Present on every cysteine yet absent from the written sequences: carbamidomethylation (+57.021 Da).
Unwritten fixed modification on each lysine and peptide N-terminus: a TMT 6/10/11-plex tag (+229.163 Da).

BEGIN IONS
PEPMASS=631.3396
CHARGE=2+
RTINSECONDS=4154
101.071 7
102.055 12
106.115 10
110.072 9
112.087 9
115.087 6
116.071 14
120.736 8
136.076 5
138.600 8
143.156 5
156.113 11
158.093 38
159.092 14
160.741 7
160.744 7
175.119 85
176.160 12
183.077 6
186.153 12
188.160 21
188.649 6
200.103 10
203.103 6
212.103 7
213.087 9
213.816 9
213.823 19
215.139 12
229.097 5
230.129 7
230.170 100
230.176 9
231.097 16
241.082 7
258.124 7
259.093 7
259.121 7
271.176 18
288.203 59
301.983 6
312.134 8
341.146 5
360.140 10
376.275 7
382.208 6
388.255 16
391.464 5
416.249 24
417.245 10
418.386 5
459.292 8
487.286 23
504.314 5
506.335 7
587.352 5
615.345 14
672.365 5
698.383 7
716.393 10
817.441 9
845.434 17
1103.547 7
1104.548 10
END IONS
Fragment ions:
230.17	tag ion
175.12	y1
288.20	y2
158.09	y1-NH3
416.25	b1
487.29	b2
271.18	y2-NH3
845.43	b5
388.26	a1
231.10	int. TE
615.35	b3
159.09	immonium W
102.06	immonium E
360.14	int. TEE
417.25	y3
200.10	int. AQ
716.39	b4
817.44	a5
213.09	int. TE-H2O
112.09	immonium R-NH3
459.29	a2
698.38	b4-H2O
101.07	immonium Q
241.08	int. EE-H2O
259.09	int. EE
203.10	int. TE-CO
587.35	a3
What it could be:
1. WAQTEELR (confident, 99%)
Modifications: only the fixed ones
Precursor error: -1.5 ppm
Explained intensity: 64%
Bond coverage: 7 of 7
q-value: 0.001

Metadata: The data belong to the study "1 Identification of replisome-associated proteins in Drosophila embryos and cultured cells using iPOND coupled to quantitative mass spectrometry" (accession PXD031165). Source species: Drosophila melanogaster. The sample: material: whole embryos; time: 3-5 h after egg laying (post-MZT); extract: iPOND streptavidin pull-down of EdU-labelled nascent chromatin; multiplexed conditions: EdU pulse and thymidine chase replicates. The enzyme used for digestion was trypsin. Fragmentation: HCD.